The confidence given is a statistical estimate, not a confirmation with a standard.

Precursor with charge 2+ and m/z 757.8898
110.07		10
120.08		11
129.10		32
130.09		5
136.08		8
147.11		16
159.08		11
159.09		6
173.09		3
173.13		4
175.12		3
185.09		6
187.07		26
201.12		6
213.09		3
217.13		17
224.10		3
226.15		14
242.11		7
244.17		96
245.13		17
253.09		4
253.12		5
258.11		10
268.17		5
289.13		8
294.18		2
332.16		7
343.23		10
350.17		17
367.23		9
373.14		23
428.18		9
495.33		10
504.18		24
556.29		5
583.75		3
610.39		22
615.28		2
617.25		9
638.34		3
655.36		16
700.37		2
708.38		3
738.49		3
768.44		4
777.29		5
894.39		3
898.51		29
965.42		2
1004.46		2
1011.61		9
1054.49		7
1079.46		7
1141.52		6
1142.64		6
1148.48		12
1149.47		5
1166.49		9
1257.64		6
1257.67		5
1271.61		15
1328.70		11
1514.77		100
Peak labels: 1514.77: p, 244.17: y2, 129.10: y1-H2O, 898.51: y8, 187.07: b2, 504.18: b5, 373.14: b4, 610.39: y6, 147.11: y1, 1271.61: b12, 226.15: y2-H2O, 159.08: a2, 1328.70: y12, 258.11: b3, 343.23: y3, 1011.61: y9, 617.25: b6, 367.23: int. PGIV, 289.13: int. C(cam)K, 1142.64: y10, 777.29: b7, 268.17: int. PGI, 130.09: y1-NH3, 1257.67: y11, 738.49: y7, 700.37: y13++
Sequence: DAADMIC(cam)KPGIVPK
ID confidence: confident, 99%
Modified residues: carbamidomethylation on C7; Share of listed intensity explained: 67%; Organism: Nematostella vectensis; Observed mass: 1513.765 Da; Stretches of unproven order: P9-I11

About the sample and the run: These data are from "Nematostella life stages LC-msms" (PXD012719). Source species: Nematostella vectensis. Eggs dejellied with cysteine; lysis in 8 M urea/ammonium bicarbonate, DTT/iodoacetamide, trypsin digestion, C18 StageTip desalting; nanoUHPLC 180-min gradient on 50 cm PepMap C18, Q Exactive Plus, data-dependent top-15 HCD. Peptides were produced with trypsin as the protease. Peaks come from MaxQuant's processed lists, in which most multiply charged fragments are given as 1+.